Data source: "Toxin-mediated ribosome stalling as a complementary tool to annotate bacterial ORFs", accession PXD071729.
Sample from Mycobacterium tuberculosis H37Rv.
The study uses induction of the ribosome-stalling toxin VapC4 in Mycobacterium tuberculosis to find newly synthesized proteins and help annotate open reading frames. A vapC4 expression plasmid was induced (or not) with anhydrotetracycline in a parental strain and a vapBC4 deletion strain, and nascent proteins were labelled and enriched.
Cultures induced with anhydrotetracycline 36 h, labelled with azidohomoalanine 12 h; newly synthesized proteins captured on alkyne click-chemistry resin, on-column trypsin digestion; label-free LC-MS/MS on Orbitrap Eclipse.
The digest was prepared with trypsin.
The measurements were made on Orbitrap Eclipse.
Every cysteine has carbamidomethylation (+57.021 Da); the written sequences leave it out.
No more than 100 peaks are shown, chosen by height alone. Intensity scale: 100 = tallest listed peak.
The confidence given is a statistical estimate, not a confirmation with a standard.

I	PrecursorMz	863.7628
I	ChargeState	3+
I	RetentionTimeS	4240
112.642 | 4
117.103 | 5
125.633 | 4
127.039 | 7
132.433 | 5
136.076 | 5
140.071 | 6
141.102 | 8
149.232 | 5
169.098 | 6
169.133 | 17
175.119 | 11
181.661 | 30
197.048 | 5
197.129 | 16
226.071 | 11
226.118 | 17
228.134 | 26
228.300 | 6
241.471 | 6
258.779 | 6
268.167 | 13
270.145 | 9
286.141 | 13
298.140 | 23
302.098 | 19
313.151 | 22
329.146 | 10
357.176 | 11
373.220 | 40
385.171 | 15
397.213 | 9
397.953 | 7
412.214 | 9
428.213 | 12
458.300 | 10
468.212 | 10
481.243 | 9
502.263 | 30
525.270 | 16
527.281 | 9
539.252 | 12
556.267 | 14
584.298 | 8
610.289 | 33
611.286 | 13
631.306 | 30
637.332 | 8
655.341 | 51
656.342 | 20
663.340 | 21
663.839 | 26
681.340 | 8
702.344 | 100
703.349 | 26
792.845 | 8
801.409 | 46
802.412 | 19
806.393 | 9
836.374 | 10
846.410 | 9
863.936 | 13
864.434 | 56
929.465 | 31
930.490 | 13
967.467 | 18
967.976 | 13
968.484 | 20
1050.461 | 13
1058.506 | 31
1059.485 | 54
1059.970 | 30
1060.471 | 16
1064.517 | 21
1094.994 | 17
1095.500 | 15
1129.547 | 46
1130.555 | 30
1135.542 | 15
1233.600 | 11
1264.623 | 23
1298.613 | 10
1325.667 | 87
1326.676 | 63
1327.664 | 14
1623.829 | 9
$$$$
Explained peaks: 141.102 [int(AP-CO)], 169.098 [int(AP)], 169.133 [int(PV-CO)], 175.119 [y1], 197.129 [int(PV)], 226.118 [int(PQ)], 228.134 [b2], 268.167 [int(PVA)], 286.141 [int(VGE)], 298.140 [int(PAE)], 313.151 [int(PQS)], 329.146 [int(AEQ)], 357.176 [int(EQV)], 373.220 [y3], 385.171 [int(SPAE)], 428.213 [int(VAEQ)], 481.243 [int(PQSPA)], 502.263 [y4], 525.270 [int(PVAEQ)], 556.267 [y10-H2O++], 584.298 [b6], 631.306 [y5], 637.332 [b7-H2O], 655.341 [b7], 656.342 [b7 13C], 663.340 [y12++], 663.839 [y12++ 13C], 702.344 [y6], 703.349 [y6 13C], 801.409 [y7], 802.412 [y7 13C], 846.410 [y16-H2O++], 929.465 [y8], 967.467 [b10], 1058.506 [y9], 1064.517 [b11], 1129.547 [y10], 1130.555 [y10 13C], 1264.623 [b13], 1325.667 [y12], 1326.676 [y12 13C]
Sequence: VQVGEAAPQSPAEPVAEQVAEEPTR
Probability correct: 0.99
Alternatives: n/a
Intensity explained: 64% | Bonds covered: 15 of 24 | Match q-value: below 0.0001 | Organism: Mycobacterium tuberculosis | Order not shown by the fragments: V1-Q2, V3-A6, P8-S10, A12-E13, P14-V15, P23-T24